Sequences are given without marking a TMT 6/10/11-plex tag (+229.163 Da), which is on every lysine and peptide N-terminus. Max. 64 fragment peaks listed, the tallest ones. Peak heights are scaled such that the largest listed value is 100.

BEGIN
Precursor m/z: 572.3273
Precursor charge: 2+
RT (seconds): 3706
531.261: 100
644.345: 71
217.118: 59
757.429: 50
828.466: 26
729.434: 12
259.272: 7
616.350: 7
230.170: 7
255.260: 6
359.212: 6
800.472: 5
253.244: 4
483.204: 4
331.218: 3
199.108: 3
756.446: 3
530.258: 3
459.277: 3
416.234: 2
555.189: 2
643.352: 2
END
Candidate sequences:
1. EGDIIAVPT [very high]
Modified residues: only the fixed ones
Molecular formula: C48[13C]4H87N10[15N]O17
Calculated mass: 1142.6386 Da
Share of listed intensity explained: 91%
Bond coverage: 7 of 8
Cleavage: one end was not made by the enzyme
Matched peaks: y2-H2O (199.108) | y2 (217.118) | cleaved tag (230.170) | a1 (331.218) | b1 (359.212) | b2 (416.234) | b3 (531.261) | a4 (616.350) | b4 (644.345) | a5 (729.434) | b5 (757.429) | a6 (800.472) | b6 (828.466)

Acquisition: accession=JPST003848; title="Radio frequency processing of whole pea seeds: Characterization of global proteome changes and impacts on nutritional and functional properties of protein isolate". Sample source (organism): Lathyrus oleraceus subsp. oleraceus. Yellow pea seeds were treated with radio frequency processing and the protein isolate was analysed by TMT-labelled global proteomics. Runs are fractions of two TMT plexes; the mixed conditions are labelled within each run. Recorded for this sample: material: seed protein isolate. The proteins were cleaved with trypsin. MS instrument: Q Exactive.